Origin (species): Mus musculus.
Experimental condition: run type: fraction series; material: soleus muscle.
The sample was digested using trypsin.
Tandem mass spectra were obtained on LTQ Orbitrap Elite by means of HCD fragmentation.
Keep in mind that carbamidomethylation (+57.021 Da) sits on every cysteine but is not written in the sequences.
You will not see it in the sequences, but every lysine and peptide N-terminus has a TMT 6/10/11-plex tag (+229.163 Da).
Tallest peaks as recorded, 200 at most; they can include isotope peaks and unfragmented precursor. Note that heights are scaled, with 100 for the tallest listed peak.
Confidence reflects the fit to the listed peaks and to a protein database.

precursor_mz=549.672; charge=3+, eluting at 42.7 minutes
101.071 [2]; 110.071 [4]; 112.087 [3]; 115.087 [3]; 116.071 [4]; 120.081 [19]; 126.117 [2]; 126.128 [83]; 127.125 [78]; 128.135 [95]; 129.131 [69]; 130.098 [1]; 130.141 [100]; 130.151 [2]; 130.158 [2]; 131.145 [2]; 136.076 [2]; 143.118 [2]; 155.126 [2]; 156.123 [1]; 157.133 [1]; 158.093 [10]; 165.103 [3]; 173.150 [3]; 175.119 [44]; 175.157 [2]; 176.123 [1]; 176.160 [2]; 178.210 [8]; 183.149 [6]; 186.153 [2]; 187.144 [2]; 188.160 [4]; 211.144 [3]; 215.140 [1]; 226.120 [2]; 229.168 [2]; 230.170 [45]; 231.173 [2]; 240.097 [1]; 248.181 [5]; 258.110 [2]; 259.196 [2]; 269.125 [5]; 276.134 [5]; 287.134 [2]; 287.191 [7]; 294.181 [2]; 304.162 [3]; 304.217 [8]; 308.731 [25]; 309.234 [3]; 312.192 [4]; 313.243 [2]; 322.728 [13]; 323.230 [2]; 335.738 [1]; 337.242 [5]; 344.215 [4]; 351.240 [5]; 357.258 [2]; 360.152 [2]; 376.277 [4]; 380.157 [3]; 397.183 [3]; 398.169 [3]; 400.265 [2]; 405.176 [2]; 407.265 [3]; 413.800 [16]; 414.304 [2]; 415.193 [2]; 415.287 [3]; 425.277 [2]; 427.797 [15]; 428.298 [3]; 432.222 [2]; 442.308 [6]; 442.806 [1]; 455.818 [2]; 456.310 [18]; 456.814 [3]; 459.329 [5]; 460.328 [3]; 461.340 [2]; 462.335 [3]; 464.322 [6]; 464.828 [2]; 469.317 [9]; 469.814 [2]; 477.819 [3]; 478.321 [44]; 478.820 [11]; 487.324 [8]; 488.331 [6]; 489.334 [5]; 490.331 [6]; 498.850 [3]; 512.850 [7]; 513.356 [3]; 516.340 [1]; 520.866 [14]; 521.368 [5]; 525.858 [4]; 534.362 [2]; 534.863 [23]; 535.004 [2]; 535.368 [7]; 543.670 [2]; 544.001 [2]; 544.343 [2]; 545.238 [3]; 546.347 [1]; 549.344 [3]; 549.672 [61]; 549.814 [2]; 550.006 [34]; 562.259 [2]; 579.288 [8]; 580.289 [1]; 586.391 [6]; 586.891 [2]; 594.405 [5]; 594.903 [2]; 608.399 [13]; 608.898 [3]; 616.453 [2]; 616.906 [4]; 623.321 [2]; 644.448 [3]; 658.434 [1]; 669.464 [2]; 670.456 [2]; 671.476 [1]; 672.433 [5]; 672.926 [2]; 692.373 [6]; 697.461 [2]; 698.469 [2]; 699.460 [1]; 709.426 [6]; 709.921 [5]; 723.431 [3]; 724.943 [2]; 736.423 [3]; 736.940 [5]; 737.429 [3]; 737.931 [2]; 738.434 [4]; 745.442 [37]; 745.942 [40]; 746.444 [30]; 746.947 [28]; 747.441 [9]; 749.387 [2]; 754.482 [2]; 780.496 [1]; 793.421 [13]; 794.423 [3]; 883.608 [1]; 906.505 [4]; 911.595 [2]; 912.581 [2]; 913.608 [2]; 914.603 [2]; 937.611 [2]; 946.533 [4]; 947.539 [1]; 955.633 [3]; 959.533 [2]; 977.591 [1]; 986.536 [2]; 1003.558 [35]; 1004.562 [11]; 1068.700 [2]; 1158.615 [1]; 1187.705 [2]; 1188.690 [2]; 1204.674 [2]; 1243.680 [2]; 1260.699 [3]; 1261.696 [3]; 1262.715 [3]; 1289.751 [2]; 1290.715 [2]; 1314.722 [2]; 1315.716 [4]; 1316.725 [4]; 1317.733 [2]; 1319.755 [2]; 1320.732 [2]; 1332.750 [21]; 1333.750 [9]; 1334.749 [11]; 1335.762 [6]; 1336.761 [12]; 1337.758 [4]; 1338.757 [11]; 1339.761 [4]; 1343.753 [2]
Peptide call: NKPIIFVSDR (high, 95%)
Modifications: only the fixed ones
Chemical formula: C70[13C]8H129N17[15N]2O19
Calculated monoisotopic mass: 1645.9921 Da
Bonds covered: 6 of 9
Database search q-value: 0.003
Taxon: Mus musculus
Measured neutral mass: 1645.994 Da
Assignments: y1 175.119, y5 623.321, y8 946.533, b1 344.215, b2++ 351.240, b4 911.595, b4++ 456.310, b5++ 512.850, b6++ 586.391, b9++ 736.940, y1-NH3 158.093, y3-NH3 360.152, precursor-H2O+++ 543.670, precursor-NH3+++ 544.001, precursor+++ 549.672, imm(R-NH3) 112.087, imm(F) 120.081, whole tag 230.170, tag reporter 126.117, tag reporter 126.128, tag reporter 127.125, tag reporter 128.135, tag reporter 129.131, tag reporter 130.141, tag reporter 131.145, y1 iso1 176.123, whole tag iso1 231.173, b4++ iso1 456.814, b5++ iso1 513.356, precursor+++ iso1 550.006, b6++ iso1 586.891, y8 iso1 947.539